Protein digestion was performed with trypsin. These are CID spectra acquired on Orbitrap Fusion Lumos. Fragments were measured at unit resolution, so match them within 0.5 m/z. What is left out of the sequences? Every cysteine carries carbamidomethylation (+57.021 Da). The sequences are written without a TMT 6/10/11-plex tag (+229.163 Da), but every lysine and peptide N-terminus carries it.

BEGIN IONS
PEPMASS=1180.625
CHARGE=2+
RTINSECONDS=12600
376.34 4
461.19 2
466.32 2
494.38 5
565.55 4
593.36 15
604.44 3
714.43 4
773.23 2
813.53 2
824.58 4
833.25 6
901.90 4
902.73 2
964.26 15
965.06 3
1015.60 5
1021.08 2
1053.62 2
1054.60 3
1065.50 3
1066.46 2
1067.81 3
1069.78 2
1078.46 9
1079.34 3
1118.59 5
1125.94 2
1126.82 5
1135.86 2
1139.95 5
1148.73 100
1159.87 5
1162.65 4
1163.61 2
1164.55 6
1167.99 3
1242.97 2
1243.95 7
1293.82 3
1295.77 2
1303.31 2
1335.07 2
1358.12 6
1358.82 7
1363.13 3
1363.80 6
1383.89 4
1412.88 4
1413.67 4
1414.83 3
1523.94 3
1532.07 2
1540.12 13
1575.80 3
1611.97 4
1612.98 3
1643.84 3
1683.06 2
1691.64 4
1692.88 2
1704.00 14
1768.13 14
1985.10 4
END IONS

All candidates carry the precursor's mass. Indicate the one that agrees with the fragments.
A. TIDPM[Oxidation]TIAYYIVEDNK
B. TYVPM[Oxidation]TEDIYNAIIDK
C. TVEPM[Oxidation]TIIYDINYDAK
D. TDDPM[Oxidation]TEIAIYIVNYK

B
Ion matches (b and y): 6 for A, 14 for B, 6 for C and 4 for D.

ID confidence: 99%
Labelled peaks: 376.34 [y1] | 604.44 [y3] | 1293.82 [y9] | 1523.94 [y11] | 1768.13 [y13] | 1015.60 [y15^2] | 494.38 [b2] | 593.36 [b3] | 1295.77 [b9] | 1643.84 [b12] | 1985.10 [b15] | 1164.55 [b8-18] | 466.32 [a2] | 565.55 [a3]